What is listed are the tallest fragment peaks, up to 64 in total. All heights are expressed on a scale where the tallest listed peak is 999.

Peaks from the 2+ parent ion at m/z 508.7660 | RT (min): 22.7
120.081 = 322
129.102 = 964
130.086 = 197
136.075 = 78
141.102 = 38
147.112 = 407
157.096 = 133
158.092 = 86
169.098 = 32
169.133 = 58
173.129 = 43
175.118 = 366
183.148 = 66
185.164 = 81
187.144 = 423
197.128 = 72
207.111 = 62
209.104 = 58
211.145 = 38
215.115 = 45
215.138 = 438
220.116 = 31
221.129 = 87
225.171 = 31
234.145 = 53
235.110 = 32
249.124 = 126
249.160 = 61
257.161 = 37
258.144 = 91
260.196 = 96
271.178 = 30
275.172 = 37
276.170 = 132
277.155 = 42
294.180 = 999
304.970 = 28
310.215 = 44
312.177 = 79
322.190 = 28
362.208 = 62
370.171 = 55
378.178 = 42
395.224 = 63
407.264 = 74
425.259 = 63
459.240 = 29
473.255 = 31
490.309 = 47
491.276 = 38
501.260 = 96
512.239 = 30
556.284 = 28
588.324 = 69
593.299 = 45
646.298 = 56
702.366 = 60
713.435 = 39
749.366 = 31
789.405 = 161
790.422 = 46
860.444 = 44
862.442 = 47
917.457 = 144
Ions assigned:
* 175.118 = y1+
* 312.177 = y2+
* 425.259 = y3+
* 588.324 = y4+
* 702.366 = y5+
* 789.405 = y6+
* 860.444 = y7+
* 917.457 = y8+
* 157.096 = b2+
* 158.092 = y1-NH3+
* 129.102 = a2+
* 136.075 = imm Y
Proposed sequence: VGASNYLHR
Estimated probability: 99%
Close rivals: none found
Mods: none
Chemical formula: C44H69N15O13
Monoisotopic mass: 1015.5199 Da
Bonds covered: 8 of 8
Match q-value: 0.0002
From protein: F-box only protein 22 (Fbxo22, Q78JE5)
Taxon: Mus musculus
Precursor neutral mass: 1015.517 Da
Residues whose order the peaks leave open: none

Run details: The sample material stems from Mus musculus. Recorded for this sample: material: male germ cells; fraction: fraction 4. Digestion of the proteins employed trypsin. Note that the data were acquired on Q Exactive HF with HCD fragmentation.